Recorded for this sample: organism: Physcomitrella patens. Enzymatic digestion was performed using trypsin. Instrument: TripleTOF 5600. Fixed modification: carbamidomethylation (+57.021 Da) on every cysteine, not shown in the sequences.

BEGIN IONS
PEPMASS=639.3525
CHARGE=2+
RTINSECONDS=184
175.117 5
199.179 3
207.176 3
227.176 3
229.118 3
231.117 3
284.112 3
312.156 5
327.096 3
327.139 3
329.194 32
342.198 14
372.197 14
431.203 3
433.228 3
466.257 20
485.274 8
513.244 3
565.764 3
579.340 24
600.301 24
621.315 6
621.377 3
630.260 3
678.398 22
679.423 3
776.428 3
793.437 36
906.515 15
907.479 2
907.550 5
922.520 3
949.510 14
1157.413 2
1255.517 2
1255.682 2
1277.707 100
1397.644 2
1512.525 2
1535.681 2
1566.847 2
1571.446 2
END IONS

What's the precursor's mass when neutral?
Using (m/z − 1.00728) × 2, the mass is 1276.690 Da.

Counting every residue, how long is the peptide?
11 residues in total.

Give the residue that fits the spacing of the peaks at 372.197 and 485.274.
The gap equals 113.077 and corresponds to leucine or isoleucine (L/I), which has a residue mass of 113.084.

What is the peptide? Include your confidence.
[-17.0265]-QFIIDVLHPGR
Match confidence: confident

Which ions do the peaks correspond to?
1277.707 (parent), 793.437 (y(7)), 329.194 (y(3)), 600.301 (b(5)), 579.340 (y(5)), 678.398 (y(6)), 466.257 (y(4)), 906.515 (y(8)), 372.197 (b(3)), 949.510 (b(8)), 485.274 (b(4)), 175.117 (y(1)), 199.179 (int II-CO), 227.176 (int II), 229.118 (int ID), 231.117 (a(2))

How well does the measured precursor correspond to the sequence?
By calculation the m/z is 639.3537, which means an error of -1.8 ppm.

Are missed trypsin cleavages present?
Missed cleavages: none.

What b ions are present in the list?
b3, b4, b5 and b8.